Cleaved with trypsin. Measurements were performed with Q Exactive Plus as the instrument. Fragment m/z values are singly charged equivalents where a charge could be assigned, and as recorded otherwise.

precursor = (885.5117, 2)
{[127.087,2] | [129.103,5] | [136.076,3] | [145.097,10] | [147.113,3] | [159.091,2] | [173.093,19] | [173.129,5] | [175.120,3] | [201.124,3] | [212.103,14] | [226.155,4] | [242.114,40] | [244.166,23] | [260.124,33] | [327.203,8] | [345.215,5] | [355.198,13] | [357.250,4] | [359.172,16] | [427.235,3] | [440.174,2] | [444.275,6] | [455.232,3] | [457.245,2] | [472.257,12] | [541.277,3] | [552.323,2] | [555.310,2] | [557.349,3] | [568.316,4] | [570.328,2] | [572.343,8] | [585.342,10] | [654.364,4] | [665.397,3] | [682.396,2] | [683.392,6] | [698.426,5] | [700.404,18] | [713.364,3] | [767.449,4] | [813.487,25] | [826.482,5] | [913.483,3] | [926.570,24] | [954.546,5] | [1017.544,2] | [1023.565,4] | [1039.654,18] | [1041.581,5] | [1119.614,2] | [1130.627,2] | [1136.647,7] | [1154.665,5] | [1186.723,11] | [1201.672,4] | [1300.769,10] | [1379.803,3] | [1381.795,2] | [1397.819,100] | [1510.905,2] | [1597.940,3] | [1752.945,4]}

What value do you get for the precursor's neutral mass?
Using (m/z − 1.00728) × 2, the mass is 1769.009 Da.

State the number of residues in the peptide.
It has 16 residues.

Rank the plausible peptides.
TASLPNFLLLQQSLPK
Posterior probability: 99%

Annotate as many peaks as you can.
129.103 y1-H2O
145.097 a2
147.113 y1
173.093 b2
173.129 SL-CO internal
201.124 SL internal
212.103 PN internal
226.155 y2-H2O
242.114 b3-H2O
244.166 y2
260.124 b3
355.198 b4-H2O
357.250 y3
359.172 PNF internal
457.245 LQQS internal
472.257 LPNF internal
555.310 y5-NH3
572.343 y5
585.342 PNFLL internal
682.396 y6-H2O
698.426 PNFLLL internal
700.404 y6
713.364 b7-H2O
813.487 y7
826.482 y15-NH3++
926.570 y8
1039.654 y9
1186.723 y10
1300.769 y11
1379.803 y12-H2O
1397.819 y12
1510.905 y13
1597.940 y14

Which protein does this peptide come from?
Gfo/Idh/MocA family oxidoreductase (DN595_22750, A0AB37VD40), residues 123 to 138 (other genes whose proteins hold it: 9).

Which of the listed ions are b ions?
b2 and b3.

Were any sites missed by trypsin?
Missed cleavages: none.